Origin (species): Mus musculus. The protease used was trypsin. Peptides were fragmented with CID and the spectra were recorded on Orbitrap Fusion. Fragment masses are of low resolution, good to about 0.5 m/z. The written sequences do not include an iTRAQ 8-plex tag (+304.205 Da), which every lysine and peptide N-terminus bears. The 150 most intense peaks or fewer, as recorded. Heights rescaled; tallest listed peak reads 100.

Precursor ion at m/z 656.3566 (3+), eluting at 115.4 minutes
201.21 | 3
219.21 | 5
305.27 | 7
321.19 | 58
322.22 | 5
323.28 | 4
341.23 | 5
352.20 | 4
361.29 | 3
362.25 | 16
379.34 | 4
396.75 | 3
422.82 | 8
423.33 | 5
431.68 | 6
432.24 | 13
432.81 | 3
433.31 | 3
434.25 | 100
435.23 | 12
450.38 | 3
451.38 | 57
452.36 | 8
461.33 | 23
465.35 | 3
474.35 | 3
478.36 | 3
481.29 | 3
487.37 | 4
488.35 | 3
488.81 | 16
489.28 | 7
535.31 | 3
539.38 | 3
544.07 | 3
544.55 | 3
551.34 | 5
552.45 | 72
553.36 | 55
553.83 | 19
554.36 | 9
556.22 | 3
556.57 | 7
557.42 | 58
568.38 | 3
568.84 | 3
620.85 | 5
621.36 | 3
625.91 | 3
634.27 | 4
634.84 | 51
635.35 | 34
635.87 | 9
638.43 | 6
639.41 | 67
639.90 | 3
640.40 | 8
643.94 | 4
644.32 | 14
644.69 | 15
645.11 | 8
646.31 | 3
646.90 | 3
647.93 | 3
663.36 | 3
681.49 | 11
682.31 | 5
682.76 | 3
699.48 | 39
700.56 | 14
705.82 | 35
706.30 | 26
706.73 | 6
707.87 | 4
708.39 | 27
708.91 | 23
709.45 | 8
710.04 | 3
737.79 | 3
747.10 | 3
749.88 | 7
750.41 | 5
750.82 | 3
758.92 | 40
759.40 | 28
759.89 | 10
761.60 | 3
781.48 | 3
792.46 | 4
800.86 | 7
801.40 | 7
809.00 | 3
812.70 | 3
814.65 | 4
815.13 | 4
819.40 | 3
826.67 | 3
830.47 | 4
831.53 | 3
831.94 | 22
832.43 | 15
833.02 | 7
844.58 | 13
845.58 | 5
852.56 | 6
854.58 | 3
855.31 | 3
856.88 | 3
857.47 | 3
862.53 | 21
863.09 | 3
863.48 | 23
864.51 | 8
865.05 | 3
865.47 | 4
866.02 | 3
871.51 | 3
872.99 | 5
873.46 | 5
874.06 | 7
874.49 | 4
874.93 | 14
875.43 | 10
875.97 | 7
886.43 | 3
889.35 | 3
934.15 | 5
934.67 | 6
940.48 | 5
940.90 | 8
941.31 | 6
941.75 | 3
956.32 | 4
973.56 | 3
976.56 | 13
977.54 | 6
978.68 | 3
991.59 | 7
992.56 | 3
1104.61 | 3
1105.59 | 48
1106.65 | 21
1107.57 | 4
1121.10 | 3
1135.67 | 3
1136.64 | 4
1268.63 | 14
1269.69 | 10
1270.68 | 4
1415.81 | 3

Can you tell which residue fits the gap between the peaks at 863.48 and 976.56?
The distance between the peaks is 113.08, which fits the residue mass of leucine or isoleucine (L/I), 113.08.

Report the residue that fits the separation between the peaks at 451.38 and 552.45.
The spacing of 101.07 matches threonine (T), whose residue mass is 101.05.

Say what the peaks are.
451.38 (y1 +K), 552.45 (y2 +T), 699.48 (y3 +F), 862.53 (y4 +Y), 991.59 (y5 +E), 1104.61 (y6 +L), 781.48 (y10^2), 535.31 (b2 +TE), 663.36 (b3 +Q), 792.46 (b4 +E), 863.48 (b5 +A), 432.24 (b5^2), 976.56 (b6 +L), 488.81 (b6^2), 1105.59 (b7 +E), 1268.63 (b8 +Y), 634.84 (b8^2), 758.92 (b10^2 +FT), 681.49 (y3-H2O), 844.58 (y4-H2O), 452.36 (y1 isotope), 682.31 (y3-H2O isotope), 700.56 (y3 isotope), 845.58 (y4-H2O isotope), 864.51 (b5 isotope), 977.54 (b6 isotope), 992.56 (y5 isotope), 1106.65 (b7 isotope), 1269.69 (b8 isotope)

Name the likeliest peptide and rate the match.
TEQEALEYFTK, 99%